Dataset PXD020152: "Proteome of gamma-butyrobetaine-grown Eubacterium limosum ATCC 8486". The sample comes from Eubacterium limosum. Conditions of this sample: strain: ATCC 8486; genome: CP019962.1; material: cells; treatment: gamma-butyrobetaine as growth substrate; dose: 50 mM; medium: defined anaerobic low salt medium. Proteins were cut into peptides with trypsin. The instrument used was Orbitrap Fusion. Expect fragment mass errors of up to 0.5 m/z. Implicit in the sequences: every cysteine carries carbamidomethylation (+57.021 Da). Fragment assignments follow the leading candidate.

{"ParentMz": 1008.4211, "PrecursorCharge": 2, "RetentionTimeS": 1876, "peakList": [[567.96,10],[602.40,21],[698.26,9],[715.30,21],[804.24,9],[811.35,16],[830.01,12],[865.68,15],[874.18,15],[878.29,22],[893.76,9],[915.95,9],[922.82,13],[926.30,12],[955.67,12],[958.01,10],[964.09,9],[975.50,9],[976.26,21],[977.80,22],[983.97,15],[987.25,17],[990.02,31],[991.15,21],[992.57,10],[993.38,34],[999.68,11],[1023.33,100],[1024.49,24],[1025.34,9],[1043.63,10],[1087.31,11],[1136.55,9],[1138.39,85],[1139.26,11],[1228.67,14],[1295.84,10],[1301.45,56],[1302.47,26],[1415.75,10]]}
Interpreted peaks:
  811.35 y6
  926.30 y7 +D
  1023.33 y8 +P
  1138.39 y9 +D
  1301.45 y10 +Y
  893.76 y14^2+
  715.30 b6
  878.29 b7 +Y
  993.38 b8 +D
  698.26 b6-17
  976.26 b8-17
  1024.49 y8 iso1
  1139.26 y9 iso1
  1302.47 y10 iso1
Potential peptides:
1) NDNEEIYDPDYNDMLR (highly likely)
Mods: none; Elemental formula: C84H122N22O34S; Monoisotopic mass: 2014.8215 Da; Precursor error: +3.1 ppm; Explained intensity: 57%; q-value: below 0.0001; Protein: GmrSD restriction endonucleases N-terminal domain-containing protein (B2M23_04415, A0AAC9W2A2); Protein positions: 276-291; Taxon: Eubacterium limosum